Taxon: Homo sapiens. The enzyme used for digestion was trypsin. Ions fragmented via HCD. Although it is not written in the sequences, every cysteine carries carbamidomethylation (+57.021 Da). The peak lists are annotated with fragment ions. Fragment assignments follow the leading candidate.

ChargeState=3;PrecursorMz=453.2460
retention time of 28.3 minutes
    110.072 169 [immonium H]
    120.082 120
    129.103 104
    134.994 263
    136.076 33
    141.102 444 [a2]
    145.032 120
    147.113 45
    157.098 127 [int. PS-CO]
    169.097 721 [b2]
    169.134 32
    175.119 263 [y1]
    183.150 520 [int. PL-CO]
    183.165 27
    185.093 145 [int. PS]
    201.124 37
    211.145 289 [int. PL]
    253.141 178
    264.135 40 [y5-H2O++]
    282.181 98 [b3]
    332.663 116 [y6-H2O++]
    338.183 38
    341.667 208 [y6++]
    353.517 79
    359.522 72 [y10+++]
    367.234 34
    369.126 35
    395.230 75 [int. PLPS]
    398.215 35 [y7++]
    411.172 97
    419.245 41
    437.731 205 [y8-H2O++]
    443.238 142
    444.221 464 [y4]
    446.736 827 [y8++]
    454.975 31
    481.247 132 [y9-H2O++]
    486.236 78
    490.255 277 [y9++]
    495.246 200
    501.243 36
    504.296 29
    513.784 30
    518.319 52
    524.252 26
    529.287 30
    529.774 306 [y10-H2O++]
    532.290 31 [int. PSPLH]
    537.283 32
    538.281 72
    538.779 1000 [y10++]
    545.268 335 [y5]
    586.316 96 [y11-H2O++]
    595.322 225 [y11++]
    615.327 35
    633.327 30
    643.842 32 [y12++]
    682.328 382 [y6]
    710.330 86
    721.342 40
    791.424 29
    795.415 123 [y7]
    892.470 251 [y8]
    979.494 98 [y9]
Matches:
  APLPSPLHTPGN[Deamidated]R [0.99]
Modified residues: deamidation on N12
Bonds covered: 10 of 12
Stretches of unproven order: P10-N12